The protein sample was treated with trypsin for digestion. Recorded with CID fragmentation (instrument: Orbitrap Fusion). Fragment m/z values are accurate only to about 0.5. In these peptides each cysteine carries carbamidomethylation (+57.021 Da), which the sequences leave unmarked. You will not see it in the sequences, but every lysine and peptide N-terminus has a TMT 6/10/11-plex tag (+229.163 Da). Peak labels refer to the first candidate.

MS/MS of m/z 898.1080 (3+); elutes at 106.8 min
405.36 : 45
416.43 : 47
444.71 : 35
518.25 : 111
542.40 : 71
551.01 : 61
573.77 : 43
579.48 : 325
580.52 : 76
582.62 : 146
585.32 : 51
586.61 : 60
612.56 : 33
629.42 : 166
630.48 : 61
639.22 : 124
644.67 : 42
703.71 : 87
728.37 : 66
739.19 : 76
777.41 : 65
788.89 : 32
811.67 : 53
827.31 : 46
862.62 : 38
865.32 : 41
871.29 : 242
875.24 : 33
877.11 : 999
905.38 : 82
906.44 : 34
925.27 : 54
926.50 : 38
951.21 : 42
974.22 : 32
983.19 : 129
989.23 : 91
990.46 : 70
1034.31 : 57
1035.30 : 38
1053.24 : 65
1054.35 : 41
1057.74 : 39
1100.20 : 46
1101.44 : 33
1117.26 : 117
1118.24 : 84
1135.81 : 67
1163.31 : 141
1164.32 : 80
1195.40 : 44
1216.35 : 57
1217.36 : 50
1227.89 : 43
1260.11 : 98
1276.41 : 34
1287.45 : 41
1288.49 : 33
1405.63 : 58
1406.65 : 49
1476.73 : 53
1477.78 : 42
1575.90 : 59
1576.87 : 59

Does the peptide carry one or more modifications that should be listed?
Yes, specifically oxidation on M15.

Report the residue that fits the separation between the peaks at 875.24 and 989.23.
Gap of 113.99 observed, consistent with residue mass 114.04 for asparagine (N).

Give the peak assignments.
m/z 405.36: y_3
m/z 416.43: b_2
m/z 542.40: y_4
m/z 579.48: b_3
m/z 580.52: b_3 isotope
m/z 582.62: b_8^2
m/z 629.42: y_5
m/z 630.48: y_5 isotope
m/z 639.22: b_9^2 or y_16^3
m/z 703.71: b_10^2
m/z 728.37: y_6
m/z 777.41: b_5
m/z 875.24: y_7
m/z 905.38: b_6
m/z 906.44: b_6 isotope
m/z 983.19: b_15^2
m/z 989.23: y_8
m/z 1057.74: y_18^2
m/z 1117.26: y_9
m/z 1118.24: y_9 isotope
m/z 1163.31: b_8
m/z 1164.32: b_8 isotope
m/z 1287.45: y_11
m/z 1288.49: y_11 isotope
m/z 1405.63: b_10
m/z 1406.65: b_10 isotope
m/z 1476.73: b_11
m/z 1477.78: b_11 isotope
m/z 1575.90: b_12
m/z 1576.87: b_12 isotope

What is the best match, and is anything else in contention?
SVYPTQEELEAVQNM(ox)VSHTER [almost certain]

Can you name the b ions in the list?
b2, b3, b5, b6, b8, b10, b11, b12 and b15.

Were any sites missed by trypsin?
Count: 0.